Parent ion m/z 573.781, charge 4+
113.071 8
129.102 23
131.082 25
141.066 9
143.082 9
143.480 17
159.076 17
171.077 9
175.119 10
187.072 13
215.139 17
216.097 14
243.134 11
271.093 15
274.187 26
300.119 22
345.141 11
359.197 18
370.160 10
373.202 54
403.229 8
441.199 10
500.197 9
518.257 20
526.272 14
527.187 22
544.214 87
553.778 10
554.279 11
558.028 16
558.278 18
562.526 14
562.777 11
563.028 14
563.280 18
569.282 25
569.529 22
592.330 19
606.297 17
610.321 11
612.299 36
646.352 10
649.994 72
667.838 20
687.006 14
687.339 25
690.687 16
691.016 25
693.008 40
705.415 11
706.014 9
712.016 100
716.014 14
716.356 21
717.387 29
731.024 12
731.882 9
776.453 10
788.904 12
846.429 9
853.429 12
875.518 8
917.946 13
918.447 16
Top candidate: [Carbamidomethyl]-TGELEENKDIM[Oxidation]LEAKDEVR
Match probability: 0.55
Other possibilities: TGE[Carbamidomethyl]LEENKDIM[Oxidation]LEAKDEVR (0.25)
The fragments leave the site open.
Measured neutral mass: 2291.095 Da
Fragment matches for the leading candidate: y18^3 (712.016), y16^3 (649.994), y17^3 (693.008), y15^3 (612.299), y6 (717.387), y2 (274.187), y14^3 (569.282), a1 (131.082), prec-NH3^4 (569.529), y4 (518.257), y11^2 (667.838), y6^2 (359.197), int EL-CO (215.139), b1 (159.076), y15^2 M+1 (918.447), b2 (216.097), y13^3 (526.272), y15^2 (917.946), int GE (187.072), y13^2 (788.904), y14^2 (853.429), b3 (345.141), y9^2 M+1 (554.279), y10^2 (610.321), int EL (243.134), y5 (646.352), y1 (175.119), y9^2 (553.778), y12^2 (731.882), y7 (846.429), y3 (403.229)

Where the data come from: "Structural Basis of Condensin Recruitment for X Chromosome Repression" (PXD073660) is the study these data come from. In terms of species, the sample is from Caenorhabditis elegans. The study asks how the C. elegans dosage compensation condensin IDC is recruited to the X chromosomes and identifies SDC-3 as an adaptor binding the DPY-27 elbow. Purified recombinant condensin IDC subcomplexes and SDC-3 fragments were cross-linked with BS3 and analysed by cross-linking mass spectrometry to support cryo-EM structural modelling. Experimental condition: treatment: BS3 cross-linking; dose: 0.5 mM BS3; extract: in-gel trypsin digest of cross-linked bands. Protein cleavage by trypsin. Acquisition was done on Orbitrap Ascend.